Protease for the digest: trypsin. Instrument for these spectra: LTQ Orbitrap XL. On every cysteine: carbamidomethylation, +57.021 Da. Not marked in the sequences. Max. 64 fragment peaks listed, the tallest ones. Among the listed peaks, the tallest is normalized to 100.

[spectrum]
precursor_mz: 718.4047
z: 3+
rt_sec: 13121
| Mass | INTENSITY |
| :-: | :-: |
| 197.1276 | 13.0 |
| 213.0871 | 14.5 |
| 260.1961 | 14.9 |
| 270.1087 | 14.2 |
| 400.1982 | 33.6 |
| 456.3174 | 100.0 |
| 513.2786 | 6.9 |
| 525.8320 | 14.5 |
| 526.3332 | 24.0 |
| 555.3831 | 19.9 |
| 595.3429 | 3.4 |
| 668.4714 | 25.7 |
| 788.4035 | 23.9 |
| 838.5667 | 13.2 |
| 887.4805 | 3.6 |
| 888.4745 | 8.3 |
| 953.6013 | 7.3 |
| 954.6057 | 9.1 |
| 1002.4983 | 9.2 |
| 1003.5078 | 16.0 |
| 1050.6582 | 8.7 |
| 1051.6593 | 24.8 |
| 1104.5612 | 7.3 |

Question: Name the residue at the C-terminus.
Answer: Lysine (K)

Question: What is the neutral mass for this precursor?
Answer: That works out to 2152.192 Da: (m/z − 1.00728) × 3.

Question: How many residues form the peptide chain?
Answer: 20 residues in total.

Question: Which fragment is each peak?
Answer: y4+ (456.3174), b3+ (400.1982), y6+ (668.4714), b7+ (788.4035), y5+ (555.3831), y2+ (260.1961), y10++ (525.8320), int. PD (213.0871), int. PDG (270.1087), y8+ (838.5667), int. VP (197.1276), b9+ (1002.4983), y10+ (1050.6582), y9+ (953.6013), b4+ (513.2786), b8+ (887.4805), int. PDGLLV (595.3429)

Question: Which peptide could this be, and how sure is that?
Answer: YVHIGFAVDTPDGLLVPVIK
Match probability: 99%

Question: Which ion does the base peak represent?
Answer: The m/z 456.3174 peak is y4+, meaning the last 4 residues (PVIK), charge 1+.

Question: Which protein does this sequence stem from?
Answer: Acetyltransferase component of pyruvate dehydrogenase complex (aceF, Q88QZ6), residues 409 to 428.